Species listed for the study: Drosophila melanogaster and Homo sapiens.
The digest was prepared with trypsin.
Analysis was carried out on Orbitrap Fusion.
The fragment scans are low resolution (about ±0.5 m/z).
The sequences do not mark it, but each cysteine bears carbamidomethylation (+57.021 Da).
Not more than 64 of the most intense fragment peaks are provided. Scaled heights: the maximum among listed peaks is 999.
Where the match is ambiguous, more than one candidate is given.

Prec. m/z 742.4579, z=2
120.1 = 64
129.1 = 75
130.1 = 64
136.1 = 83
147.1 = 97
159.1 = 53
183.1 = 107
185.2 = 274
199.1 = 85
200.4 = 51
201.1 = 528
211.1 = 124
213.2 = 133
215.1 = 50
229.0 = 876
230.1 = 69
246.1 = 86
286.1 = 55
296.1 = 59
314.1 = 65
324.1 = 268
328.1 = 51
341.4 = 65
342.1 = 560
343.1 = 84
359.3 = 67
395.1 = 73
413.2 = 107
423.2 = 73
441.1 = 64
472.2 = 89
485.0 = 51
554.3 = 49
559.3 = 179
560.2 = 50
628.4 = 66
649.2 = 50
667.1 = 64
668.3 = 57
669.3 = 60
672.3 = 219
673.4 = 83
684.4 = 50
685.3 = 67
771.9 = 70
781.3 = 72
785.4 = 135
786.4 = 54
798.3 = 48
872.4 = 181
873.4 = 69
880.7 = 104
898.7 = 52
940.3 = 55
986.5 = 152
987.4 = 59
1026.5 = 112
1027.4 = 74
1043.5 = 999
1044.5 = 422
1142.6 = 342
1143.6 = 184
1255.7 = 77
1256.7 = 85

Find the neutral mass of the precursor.
In daltons, 1482.901, from (m/z − 1.00728) × 2.

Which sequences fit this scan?
EVLVGNSIISLLVK (near certain)

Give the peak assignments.
147.1 [y1], 201.1 [a2], 211.1 [b2-18], 229.0 [b2], 246.1 [y2], 314.1 [a3], 324.1 [b3-18], 342.1 [b3], 359.3 [y3], 413.2 [a4], 423.2 [b4-18], 441.1 [b4], 472.2 [y4], 559.3 [y5], 560.2 [y5 iso1], 628.4 [y12(2+)], 672.3 [y6], 673.4 [y6 iso1], 785.4 [y7], 786.4 [y7 iso1], 872.4 [y8], 873.4 [y8 iso1], 986.5 [y9], 987.4 [y9 iso1], 1026.5 [y10-17], 1027.4 [y10-17 iso1], 1043.5 [y10], 1044.5 [y10 iso1], 1142.6 [y11], 1143.6 [y11 iso1], 1255.7 [y12]